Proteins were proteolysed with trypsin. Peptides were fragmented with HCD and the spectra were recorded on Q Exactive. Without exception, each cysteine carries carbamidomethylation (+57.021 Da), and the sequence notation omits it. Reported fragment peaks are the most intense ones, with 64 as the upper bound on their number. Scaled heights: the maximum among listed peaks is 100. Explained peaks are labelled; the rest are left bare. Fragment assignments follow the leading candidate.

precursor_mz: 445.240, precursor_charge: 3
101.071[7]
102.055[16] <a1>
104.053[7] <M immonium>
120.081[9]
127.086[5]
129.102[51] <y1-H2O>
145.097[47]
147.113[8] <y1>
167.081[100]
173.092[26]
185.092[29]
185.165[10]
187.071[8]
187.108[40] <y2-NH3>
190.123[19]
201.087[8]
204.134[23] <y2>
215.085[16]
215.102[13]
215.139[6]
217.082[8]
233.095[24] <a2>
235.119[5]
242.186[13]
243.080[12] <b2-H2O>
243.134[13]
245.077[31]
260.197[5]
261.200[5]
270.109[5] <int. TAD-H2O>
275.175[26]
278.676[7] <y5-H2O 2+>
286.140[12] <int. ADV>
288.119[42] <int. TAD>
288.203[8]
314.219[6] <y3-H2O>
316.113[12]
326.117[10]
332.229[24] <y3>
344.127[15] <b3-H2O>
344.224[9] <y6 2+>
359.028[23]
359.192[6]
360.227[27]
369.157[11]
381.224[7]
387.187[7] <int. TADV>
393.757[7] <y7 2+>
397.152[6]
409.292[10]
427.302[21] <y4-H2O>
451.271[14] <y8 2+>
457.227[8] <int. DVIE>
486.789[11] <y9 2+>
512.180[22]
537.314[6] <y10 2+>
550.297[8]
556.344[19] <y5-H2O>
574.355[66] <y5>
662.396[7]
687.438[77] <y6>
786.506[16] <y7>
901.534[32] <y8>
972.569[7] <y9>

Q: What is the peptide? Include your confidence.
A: EMTADVIELKGK - 99%